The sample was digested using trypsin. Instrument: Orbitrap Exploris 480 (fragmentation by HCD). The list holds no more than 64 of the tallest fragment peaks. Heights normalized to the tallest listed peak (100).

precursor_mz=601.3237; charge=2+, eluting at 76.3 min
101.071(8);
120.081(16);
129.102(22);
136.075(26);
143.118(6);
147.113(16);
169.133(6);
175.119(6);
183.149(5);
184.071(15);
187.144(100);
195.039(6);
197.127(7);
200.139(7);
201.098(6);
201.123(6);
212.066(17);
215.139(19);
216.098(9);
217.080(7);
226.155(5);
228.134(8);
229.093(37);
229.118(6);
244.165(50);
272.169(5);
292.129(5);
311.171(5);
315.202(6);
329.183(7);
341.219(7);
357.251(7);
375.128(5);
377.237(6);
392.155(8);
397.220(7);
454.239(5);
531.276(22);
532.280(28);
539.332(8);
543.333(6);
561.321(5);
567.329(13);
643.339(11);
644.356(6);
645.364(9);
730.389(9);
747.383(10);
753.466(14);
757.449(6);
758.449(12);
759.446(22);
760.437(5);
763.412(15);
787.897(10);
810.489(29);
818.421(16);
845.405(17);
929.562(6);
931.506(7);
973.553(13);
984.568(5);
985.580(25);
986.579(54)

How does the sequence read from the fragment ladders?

For precursor m/z 601.3237 and charge 2+: neutral mass 1200.633 Da.

y-ion series, C-terminus onward, starting at 19.018 (water plus a proton):
y1 147.113: +128.095 = K
y2 244.165: +97.052 = P
y3 357.251: +113.086 = L/I
y4 543.333: +186.082 = W
y6 753.466: +210.133 = perhaps L/I + P (order unknown)
y7 810.489: +57.023 = G
y8 973.553: +163.064 = Y
How far from the last y ion to MH+? 228.09 = perhaps M + P, or N + N (order unknown)

The b-ion series, read from the N-terminus, with a start of 1.007 (one proton):
b2 229.093: +228.086 = perhaps M + P, or N + N (order unknown)
b3 392.155: +163.062 = Y
b 845.405: +453.250 = an unassigned stretch
The last b ion falls 338.22 short of MH+ minus water, which corresponds to an unassigned stretch

Partial sequence: {228.086}YG{210.133}WLPK. I and L are not distinguished.

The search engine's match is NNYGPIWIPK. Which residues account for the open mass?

The gap of 228.086 is NN, calculated 228.086.
The gap of 210.133 is PI, calculated 210.137.
Total: 1200.629 Da calculated, 1200.633 Da from the precursor.

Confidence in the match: 0.99
Matched peaks: {"y1-H2O": 129.102, "imm(Y)": 136.075, "y1": 147.113, "a2": 201.098, "b2-NH3": 212.066, "y2-H2O": 226.155, "b2": 229.093, "y2": 244.165, "y3": 357.251, "b3-NH3": 375.128, "y6++": 377.237, "b3": 392.155, "y4": 543.333, "y6": 753.466, "y7": 810.489, "b7": 845.405, "y8": 973.553}
Likely also present: IDSSDPEKIAGEIIC(cam)R/3 at m/z 601.64, with y1 175.119, b2 229.118, y4 561.321, y6 747.383, y7 818.421, y8 931.506